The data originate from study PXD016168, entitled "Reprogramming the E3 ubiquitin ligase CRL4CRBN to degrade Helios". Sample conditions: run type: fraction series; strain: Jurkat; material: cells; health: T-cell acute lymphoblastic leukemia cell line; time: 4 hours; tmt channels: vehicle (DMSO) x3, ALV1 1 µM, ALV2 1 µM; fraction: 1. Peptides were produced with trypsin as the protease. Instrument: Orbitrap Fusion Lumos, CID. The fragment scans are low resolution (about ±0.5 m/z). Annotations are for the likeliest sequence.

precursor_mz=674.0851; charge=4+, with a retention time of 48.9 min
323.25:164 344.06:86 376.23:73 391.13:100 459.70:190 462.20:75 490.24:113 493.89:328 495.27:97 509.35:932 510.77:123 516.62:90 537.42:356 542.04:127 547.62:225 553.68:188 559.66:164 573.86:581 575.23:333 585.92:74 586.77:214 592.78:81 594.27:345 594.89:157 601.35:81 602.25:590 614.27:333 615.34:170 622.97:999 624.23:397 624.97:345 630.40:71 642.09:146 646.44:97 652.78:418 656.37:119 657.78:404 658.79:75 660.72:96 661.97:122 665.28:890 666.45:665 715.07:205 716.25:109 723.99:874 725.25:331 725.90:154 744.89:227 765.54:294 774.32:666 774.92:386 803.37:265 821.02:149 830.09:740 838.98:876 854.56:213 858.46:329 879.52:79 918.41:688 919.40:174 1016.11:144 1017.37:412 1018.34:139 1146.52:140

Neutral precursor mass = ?
Mass (neutral) 2692.311 Da, computed as (m/z − 1.00728) × 4.

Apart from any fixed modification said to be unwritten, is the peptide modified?
Yes. On the peptide: a TMT 6/10/11-plex tag on the N-terminus and a TMT 6/10/11-plex tag on K20.

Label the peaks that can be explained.
y3 2+ at 323.25; y1 at 376.23; y6 2+ at 493.89; y7 2+ at 537.42; b3 at 575.23; y14 3+ at 592.78; y8 2+ at 594.27; y9 2+ at 622.97; b4-H2O at 656.37; y11 2+ at 723.99; b11 2+ at 725.25; b12-H2O 2+ at 744.89; y12-H2O 2+ at 765.54; y12 2+ at 774.32; b5 at 803.37; y13 2+ at 838.98; b14 2+ at 854.56; y14-H2O 2+ at 879.52; b6 at 918.41; b6 isotope at 919.40; b17-H2O 2+ at 1016.11; b7 at 1017.37; b7 isotope at 1018.34; b8 at 1146.52

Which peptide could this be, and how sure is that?
[+229.1629]-ESEVEDVETDSGNSPEDLRK[+229.1629]
ID confidence: high, 99%

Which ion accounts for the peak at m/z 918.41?
Identity of m/z 918.41: b6 - the first 6 residues (ESEVED), charge 1+.

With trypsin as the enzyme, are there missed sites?
1 skipped, after R19.

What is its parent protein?
Mesoderm induction early response protein 3 (MIER3, Q7Z3K6), residues 155 to 174.

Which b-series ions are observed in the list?
b3, b5, b6, b7, b8, b11 and b14.